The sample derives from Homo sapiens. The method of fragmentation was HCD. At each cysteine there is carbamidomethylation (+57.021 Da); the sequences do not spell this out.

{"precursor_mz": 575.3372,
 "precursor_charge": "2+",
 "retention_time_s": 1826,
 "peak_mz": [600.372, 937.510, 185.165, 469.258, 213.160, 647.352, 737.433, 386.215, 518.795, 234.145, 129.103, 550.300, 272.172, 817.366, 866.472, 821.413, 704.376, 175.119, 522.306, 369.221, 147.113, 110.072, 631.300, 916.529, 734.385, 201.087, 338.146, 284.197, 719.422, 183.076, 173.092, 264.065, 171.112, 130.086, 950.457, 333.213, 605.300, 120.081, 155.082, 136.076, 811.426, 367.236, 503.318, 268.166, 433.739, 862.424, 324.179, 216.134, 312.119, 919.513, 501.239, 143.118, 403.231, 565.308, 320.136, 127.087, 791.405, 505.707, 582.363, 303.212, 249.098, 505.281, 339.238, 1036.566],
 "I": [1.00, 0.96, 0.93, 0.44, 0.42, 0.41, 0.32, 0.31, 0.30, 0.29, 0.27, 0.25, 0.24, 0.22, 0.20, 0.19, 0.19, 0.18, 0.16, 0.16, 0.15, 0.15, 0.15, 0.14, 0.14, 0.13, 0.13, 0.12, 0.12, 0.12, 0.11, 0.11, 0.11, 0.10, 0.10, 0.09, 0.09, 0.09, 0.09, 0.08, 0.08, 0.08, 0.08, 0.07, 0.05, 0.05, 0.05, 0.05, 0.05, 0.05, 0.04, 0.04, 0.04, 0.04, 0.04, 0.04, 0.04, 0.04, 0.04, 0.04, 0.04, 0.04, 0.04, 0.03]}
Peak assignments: {"600.37": "y6", "937.51": "y9", "185.17": "a2", "469.26": "y9^2", "213.16": "b2", "647.35": "b6", "737.43": "y7", "518.80": "y10^2", "234.15": "y2", "129.10": "y1-18", "550.30": "b5", "866.47": "y8", "704.38": "b7", "522.31": "a5", "369.22": "y7^2", "147.11": "y1", "110.07": "Imm-H", "916.53": "b9", "201.09": "internal AE", "338.15": "internal AEH", "284.20": "b3", "719.42": "y7-18", "183.08": "internal AE-18", "173.09": "internal AE-28", "171.11": "internal VA", "130.09": "y1-17", "333.21": "y3", "155.08": "internal PG", "367.24": "internal PGLV", "503.32": "y5", "268.17": "internal PGL", "433.74": "y8^2", "324.18": "b6^2", "216.13": "y2-18", "919.51": "y9-18", "143.12": "internal VA-28", "320.14": "internal AEH-18", "127.09": "internal PG-28", "582.36": "y6-18", "1036.57": "y10"}
Putative peptide: LVAEHPGLVSK - 0.99
Modified residues: none
Chemical formula: C52H88N14O15
Mass error: +3.9 ppm
Matched intensity: 78%
Cleavages seen: 10 of 10
Taxon: Homo sapiens
Precursor neutral mass: 1148.660 Da